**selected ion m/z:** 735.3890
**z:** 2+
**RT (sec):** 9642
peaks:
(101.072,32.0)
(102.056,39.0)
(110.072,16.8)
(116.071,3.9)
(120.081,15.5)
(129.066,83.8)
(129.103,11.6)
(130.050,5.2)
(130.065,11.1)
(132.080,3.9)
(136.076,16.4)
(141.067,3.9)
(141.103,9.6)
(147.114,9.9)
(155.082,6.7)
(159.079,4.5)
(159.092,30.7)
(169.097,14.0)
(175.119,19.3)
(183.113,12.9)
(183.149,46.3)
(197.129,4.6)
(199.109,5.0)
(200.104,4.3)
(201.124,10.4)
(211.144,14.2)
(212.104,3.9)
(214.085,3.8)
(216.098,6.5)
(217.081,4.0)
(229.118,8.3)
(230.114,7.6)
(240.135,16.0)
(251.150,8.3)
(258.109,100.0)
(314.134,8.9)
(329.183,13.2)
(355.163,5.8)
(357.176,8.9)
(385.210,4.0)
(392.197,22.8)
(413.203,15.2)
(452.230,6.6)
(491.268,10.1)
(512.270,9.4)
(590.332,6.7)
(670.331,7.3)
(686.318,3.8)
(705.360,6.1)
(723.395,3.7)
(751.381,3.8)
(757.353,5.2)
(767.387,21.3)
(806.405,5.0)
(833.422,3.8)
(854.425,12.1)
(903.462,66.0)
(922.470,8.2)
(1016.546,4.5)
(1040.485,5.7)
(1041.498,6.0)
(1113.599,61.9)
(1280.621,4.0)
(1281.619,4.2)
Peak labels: 147.114 y1; 392.197 y3; 491.268 y4; 590.332 y5; 705.360 y6; 806.405 y7; 903.462 y8; 452.230 y8(2+); 1016.546 y9; 1113.599 y10; 129.066 b2; 258.109 b3; 357.176 b4; 129.103 y1-H2O; 201.124 y2-NH3; 101.072 a2; 230.114 a3; 329.183 a4; 183.149 int PI-CO; 197.129 int VP; 199.109 int PT; 211.144 int PI; 217.081 int TD; 229.118 int EV; 314.134 int PTD; 413.203 int PTDV; 512.270 int PTDVV; 686.318 int PTDVVC[Propionamide]; 102.056 E immonium
Rank 1: GAEVPIPTDVVC[Propionamide]AK, 75%
Neutral mass: 1468.763 Da

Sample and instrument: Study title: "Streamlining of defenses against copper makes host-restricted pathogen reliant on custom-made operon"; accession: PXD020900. Taxonomy: Bordetella bronchiseptica. Sample conditions: material: cells; medium: Stainer-Scholte medium. The proteins were cleaved with trypsin. These spectra were measured on Q Exactive.